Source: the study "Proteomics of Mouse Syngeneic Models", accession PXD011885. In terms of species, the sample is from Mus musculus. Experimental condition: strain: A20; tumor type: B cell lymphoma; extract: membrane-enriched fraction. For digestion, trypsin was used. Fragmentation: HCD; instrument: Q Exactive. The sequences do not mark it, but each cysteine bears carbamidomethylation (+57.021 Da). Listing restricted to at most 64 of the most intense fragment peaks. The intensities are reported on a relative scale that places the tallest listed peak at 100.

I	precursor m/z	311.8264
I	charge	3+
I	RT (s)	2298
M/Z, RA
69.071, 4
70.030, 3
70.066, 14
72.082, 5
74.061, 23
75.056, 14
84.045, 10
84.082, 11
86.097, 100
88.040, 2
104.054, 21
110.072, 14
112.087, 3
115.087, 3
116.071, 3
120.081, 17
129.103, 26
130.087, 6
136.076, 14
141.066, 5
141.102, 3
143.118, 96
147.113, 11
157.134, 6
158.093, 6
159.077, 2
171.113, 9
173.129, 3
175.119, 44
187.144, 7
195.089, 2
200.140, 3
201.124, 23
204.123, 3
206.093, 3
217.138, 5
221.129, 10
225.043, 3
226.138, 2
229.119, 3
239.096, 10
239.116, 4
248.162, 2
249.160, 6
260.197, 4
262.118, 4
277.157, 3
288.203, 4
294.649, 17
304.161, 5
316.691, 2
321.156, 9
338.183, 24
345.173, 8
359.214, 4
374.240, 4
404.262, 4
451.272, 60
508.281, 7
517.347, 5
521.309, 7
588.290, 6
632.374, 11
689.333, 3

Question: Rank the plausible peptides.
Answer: MITHFER [fairly confident]

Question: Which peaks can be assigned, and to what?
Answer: 74.061: imm T; 84.045: imm E-H2O; 86.097: imm L/I; 104.054: imm M; 110.072: imm H; 112.087: imm R-NH3; 120.081: imm F; 158.093: y1-NH3; 175.119: y1; 217.138: a2; 294.649: y4²⁺; 304.161: y2; 345.173: y5²⁺; 588.290: y4; 689.333: y5

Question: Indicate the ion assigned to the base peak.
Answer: Peak at m/z 86.097, assigned imm L/I: the immonium ion of leucine or isoleucine.

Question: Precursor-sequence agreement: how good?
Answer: The calculated m/z equals 311.8252; accordingly, the error equals +3.8 ppm.